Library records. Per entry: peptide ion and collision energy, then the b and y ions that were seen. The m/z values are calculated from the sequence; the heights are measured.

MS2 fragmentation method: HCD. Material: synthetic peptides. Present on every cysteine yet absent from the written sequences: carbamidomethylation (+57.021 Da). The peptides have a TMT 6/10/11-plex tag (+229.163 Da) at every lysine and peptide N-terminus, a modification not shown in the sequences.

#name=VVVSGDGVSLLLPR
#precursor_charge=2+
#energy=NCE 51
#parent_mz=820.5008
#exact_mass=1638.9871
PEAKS
175.119 <42> <y1+>
272.172 <37> <y2+>
329.239 <100> <b1+>
385.256 <7> <y3+>
428.307 <59> <b2+>
498.340 <5> <y4+>
527.375 <33> <b3+>
611.424 <3> <y5+>
614.407 <14> <b4+>
671.429 <7> <b5+>
698.456 <2> <y6+>
786.456 <23> <b6+>
843.477 <39> <b7+>
854.546 <15> <y8+>
942.546 <8> <b8+>
1029.578 <4> <b9+>
1113.626 <1> <y11+>
//

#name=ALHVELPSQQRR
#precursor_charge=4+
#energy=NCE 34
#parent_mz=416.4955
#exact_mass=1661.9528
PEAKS
175.119 <13> <y1+>
276.179 <48> <b3++>
294.172 <1> <y4++>
301.207 <31> <b1+>
325.713 <9> <b4++>
331.220 <1> <y2+>
337.688 <2> <y5++>
371.544 <1> <y9+++>
386.215 <53> <y6++>
390.234 <28> <b5++>
414.291 <100> <b2+>
417.230 <10> <y10+++>
442.757 <53> <y7++>
446.776 <10> <b6++>
507.278 <83> <y8++>
551.350 <39> <b3+>
556.812 <62> <y9++>
625.342 <2> <y10++>
674.369 <1> <y5+>
681.884 <1> <y11++>
771.422 <4> <y6+>
779.461 <1> <b5+>
//

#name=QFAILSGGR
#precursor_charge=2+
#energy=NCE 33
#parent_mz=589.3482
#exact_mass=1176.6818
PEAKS
175.119 <44> <y1+>
232.140 <5> <y2+>
289.162 <13> <y3+>
358.229 <100> <b1+>
376.194 <21> <y4+>
489.278 <21> <y5+>
505.297 <35> <b2+>
576.334 <75> <b3+>
602.362 <20> <y6+>
673.399 <35> <y7+>
689.418 <76> <b4+>
802.502 <36> <b5+>
820.468 <62> <y8+>
889.534 <15> <b6+>
946.556 <6> <b7+>
1003.577 <15> <b8+>
//

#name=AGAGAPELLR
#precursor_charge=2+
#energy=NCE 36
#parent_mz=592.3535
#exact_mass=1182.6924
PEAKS
175.119 <89> <y1+>
288.203 <6> <y2+>
301.207 <26> <b1+>
358.229 <12> <b2+>
401.287 <39> <y3+>
429.266 <15> <b3+>
486.287 <21> <b4+>
530.330 <3> <y4+>
557.324 <100> <b5+>
627.382 <20> <y5+>
654.377 <2> <b6+>
698.420 <5> <y6+>
755.441 <29> <y7+>
783.420 <100> <b7+>
826.478 <11> <y8+>
883.500 <47> <y9+>
896.504 <53> <b8+>
1009.588 <23> <b9+>
//